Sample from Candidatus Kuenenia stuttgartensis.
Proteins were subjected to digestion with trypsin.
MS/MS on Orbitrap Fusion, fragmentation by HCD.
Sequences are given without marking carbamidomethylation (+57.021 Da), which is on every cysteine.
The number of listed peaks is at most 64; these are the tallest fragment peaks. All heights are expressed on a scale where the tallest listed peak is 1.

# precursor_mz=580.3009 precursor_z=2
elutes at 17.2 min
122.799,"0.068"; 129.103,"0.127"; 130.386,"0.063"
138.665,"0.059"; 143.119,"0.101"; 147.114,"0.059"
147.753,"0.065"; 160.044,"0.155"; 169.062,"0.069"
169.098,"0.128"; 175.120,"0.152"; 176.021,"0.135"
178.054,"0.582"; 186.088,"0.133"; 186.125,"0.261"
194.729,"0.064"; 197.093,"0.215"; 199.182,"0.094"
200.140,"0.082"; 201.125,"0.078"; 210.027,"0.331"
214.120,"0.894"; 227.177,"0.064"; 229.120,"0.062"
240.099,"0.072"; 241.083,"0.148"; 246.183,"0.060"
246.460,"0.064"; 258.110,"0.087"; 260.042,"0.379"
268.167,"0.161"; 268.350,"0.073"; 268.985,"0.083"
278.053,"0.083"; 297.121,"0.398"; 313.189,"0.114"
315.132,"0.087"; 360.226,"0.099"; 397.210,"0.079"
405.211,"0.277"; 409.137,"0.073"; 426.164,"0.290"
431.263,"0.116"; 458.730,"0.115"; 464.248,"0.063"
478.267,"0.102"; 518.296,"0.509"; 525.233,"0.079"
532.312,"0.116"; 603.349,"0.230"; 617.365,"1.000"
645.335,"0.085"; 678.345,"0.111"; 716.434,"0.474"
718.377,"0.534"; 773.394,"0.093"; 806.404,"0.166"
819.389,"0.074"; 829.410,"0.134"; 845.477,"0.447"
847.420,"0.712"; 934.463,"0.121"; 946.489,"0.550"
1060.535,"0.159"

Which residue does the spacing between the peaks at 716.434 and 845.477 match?
Taking the difference yields 129.043, in agreement with glutamate (E), residue mass 129.043.

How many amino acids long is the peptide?
A total of 10 residues.

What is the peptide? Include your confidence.
EGQEVVITER (99%)

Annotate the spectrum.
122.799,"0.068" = ?; 129.103,"0.127" = ?; 130.386,"0.063" = ?
138.665,"0.059" = ?; 143.119,"0.101" = ?; 147.114,"0.059" = ?
147.753,"0.065" = ?; 160.044,"0.155" = ?; 169.062,"0.069" = b2-H2O+
169.098,"0.128" = ?; 175.120,"0.152" = y1+; 176.021,"0.135" = ?
178.054,"0.582" = ?; 186.088,"0.133" = ?; 186.125,"0.261" = ?
194.729,"0.064" = ?; 197.093,"0.215" = ?; 199.182,"0.094" = ?
200.140,"0.082" = ?; 201.125,"0.078" = ?; 210.027,"0.331" = ?
214.120,"0.894" = ?; 227.177,"0.064" = ?; 229.120,"0.062" = ?
240.099,"0.072" = ?; 241.083,"0.148" = ?; 246.183,"0.060" = ?
246.460,"0.064" = ?; 258.110,"0.087" = ?; 260.042,"0.379" = ?
268.167,"0.161" = ?; 268.350,"0.073" = ?; 268.985,"0.083" = ?
278.053,"0.083" = ?; 297.121,"0.398" = b3-H2O+; 313.189,"0.114" = ?
315.132,"0.087" = b3+; 360.226,"0.099" = ?; 397.210,"0.079" = ?
405.211,"0.277" = y3+; 409.137,"0.073" = ?; 426.164,"0.290" = b4-H2O+
431.263,"0.116" = ?; 458.730,"0.115" = ?; 464.248,"0.063" = ?
478.267,"0.102" = y8-H2O++; 518.296,"0.509" = y4+; 525.233,"0.079" = b5-H2O+
532.312,"0.116" = ?; 603.349,"0.230" = ?; 617.365,"1.000" = y5+
645.335,"0.085" = ?; 678.345,"0.111" = ?; 716.434,"0.474" = y6+
718.377,"0.534" = ?; 773.394,"0.093" = ?; 806.404,"0.166" = ?
819.389,"0.074" = ?; 829.410,"0.134" = ?; 845.477,"0.447" = y7+
847.420,"0.712" = ?; 934.463,"0.121" = ?; 946.489,"0.550" = ?
1060.535,"0.159" = ?